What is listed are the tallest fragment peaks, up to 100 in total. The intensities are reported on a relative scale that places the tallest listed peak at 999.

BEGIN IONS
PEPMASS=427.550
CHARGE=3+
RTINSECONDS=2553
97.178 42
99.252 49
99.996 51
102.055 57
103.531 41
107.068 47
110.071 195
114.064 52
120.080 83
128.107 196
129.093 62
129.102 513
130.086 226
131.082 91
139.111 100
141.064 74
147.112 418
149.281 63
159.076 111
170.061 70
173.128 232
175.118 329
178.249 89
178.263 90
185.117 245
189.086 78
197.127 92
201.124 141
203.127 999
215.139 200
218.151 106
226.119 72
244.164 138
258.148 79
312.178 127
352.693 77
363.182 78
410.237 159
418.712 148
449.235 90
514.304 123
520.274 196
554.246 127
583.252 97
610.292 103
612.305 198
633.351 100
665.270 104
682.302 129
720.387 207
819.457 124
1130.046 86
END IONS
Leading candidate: GTSSEVSLAHHR (confident)
Calculated monoisotopic mass: 1279.6269 Da; Backbone bonds with an ion: 9 of 11; Observed mass: 1279.628 Da; Stretches of unproven order: S3-E5
Explained peaks: {"175.118": "y1+ +R", "312.178": "y2+ +H", "449.235": "y3+ +H", "520.274": "y4+ +A", "633.351": "y5+ +L", "720.387": "y6+ +S", "819.457": "y7+ +V", "410.237": "y7++", "612.305": "y11++", "159.076": "b2+ +GT", "141.064": "b2-H2O+", "131.082": "a2+", "102.055": "imm. E", "110.071": "imm. H"}

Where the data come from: Sample conditions: organism: Saccharomyces cerevisiae. Digest: trypsin. Fragment ions were generated by HCD.